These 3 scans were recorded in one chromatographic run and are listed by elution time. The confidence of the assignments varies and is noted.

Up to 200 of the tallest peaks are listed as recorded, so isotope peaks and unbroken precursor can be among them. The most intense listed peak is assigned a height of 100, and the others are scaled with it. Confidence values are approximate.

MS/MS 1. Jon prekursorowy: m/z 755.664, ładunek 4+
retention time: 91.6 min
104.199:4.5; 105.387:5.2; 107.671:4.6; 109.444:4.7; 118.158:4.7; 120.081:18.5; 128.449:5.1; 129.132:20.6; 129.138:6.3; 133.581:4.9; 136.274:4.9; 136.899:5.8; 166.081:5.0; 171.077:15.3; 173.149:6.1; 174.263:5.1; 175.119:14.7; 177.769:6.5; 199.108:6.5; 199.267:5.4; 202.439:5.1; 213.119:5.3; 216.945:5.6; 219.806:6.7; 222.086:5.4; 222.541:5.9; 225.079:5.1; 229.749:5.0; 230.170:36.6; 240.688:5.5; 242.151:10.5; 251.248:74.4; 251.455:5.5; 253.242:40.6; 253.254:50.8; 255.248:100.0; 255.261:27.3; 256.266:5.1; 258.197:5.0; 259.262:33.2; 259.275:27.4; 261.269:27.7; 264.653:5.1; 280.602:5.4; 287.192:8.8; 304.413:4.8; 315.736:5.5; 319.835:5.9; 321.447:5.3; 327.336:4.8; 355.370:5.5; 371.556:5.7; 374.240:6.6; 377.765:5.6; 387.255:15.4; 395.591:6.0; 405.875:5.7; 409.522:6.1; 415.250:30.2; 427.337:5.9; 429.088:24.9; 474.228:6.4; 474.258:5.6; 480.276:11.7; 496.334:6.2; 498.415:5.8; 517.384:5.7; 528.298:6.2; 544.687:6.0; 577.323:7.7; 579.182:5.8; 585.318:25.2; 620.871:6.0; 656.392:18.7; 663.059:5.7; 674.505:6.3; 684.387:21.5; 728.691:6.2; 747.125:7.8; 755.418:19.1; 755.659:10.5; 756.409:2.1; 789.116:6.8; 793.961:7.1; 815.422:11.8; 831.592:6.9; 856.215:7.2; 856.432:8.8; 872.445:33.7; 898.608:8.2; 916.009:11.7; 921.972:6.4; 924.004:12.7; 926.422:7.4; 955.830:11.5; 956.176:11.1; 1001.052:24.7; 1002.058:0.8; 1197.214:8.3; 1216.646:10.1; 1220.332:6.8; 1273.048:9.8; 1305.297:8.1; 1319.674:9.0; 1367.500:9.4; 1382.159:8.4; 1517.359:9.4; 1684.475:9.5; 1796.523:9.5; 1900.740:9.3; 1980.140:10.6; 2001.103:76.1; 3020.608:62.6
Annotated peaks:
  175.119 y1
  474.228 y4
  480.276 y7(2+)
  1216.646 y10
  287.192 b1
  415.250 b2
  528.298 b3
  585.318 b4
  684.387 b5
  387.255 a2
  656.392 a5
  755.659 precursor(4+)
  120.081 F immonium
  230.170 intact tag
  129.132 tag reporter
  129.138 tag reporter
What it could be:
#1 [TMT6plex]-GQP[Oxidation]GVM[Oxidation]GFP[Oxidation]GLK[TMT6plex]GAAGEAGK[TMT6plex]P[Oxidation]GER (40%)
#2 another sequence or form (60%)

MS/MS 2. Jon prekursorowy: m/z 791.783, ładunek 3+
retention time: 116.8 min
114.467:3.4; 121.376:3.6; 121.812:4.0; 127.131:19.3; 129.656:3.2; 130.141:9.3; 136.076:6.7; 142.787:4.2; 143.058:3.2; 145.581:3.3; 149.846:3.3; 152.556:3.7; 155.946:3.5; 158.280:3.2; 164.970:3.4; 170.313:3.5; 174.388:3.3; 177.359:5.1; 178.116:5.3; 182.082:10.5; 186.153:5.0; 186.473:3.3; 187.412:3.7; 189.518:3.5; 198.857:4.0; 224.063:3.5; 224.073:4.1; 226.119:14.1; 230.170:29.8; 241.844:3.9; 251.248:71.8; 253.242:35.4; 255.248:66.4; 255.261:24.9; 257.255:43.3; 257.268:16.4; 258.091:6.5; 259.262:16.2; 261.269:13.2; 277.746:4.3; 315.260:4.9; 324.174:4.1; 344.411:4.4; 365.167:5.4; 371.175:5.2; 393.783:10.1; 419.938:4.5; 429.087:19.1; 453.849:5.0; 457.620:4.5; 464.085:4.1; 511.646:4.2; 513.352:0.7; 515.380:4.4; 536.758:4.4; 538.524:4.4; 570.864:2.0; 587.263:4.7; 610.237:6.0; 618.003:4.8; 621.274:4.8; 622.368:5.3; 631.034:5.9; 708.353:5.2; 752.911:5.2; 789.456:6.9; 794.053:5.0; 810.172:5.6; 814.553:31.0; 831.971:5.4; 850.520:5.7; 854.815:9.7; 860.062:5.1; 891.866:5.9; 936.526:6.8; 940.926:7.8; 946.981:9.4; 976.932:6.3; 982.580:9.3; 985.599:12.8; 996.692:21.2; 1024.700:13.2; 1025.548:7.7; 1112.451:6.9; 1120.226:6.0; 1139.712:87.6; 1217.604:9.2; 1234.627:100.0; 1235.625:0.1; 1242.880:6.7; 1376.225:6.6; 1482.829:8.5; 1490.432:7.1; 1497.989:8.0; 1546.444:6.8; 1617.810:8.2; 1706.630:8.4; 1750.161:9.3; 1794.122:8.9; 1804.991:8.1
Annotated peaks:
  182.082 y1
  708.353 y6
  1234.627 y10
  814.553 b4
  1024.700 b6
  1139.712 b7
  1217.604 y10-NH3
  315.260 a1
  996.692 a6
  371.175 int PC[Carbamidomethyl]L
  136.076 Y immonium
  230.170 intact tag
  127.131 tag reporter
  130.141 tag reporter
  1235.625 y10 M+1
What it could be:
#1 [TMT6plex]-LK[TMT6plex]GGPLDPC[Carbamidomethyl]LRPQVTTY (40%)
#2 another sequence or form (60%)

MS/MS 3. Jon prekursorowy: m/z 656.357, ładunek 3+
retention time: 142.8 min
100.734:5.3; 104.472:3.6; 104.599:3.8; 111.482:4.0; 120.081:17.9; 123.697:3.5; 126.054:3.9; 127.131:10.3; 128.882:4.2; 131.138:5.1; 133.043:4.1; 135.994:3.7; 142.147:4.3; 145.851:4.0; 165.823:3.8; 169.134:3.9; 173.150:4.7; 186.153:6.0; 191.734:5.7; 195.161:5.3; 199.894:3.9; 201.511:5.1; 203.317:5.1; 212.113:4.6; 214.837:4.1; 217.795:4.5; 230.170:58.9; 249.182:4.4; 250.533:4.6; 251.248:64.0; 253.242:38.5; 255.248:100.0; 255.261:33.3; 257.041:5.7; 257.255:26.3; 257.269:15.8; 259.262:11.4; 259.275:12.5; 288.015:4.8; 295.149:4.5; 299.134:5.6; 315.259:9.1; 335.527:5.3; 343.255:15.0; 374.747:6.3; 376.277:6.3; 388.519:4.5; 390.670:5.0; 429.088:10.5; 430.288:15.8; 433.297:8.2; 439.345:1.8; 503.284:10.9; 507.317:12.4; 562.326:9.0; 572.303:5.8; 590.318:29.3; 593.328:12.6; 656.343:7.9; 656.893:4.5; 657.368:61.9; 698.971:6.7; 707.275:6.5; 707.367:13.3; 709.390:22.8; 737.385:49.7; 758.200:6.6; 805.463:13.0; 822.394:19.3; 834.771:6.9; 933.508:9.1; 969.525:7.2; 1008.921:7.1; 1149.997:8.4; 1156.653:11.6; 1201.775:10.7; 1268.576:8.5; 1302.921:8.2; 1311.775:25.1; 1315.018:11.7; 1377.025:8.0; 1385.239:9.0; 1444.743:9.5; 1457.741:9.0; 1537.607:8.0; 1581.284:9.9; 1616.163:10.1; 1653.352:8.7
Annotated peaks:
  376.277 y1
  433.297 y2
  593.328 y3
  707.367 y4
  822.394 y5
  343.255 b1
  503.284 b2
  590.318 b3
  737.385 b4
  933.508 b6
  572.303 b3-H2O
  315.259 a1
  562.326 a3
  709.390 a4
  120.081 F immonium
  133.043 C(cam) immonium
  230.170 intact tag
  127.131 tag reporter
  131.138 tag reporter
What it could be:
#1 [TMT6plex]-LC[Carbamidomethyl]SFPVLVN[Deamidated]NC[Carbamidomethyl]GK[TMT6plex] (90%)
Modifications: a TMT 6/10/11-plex tag on the N-terminus, carbamidomethylation on C2, deamidation on N9, carbamidomethylation on C11 and a TMT 6/10/11-plex tag on K13
Order taken from the database: P5-V6, L7-V8

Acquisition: The sample material stems from Cyprinodon variegatus. The digestion used trypsin. Data acquired on LTQ Orbitrap Elite.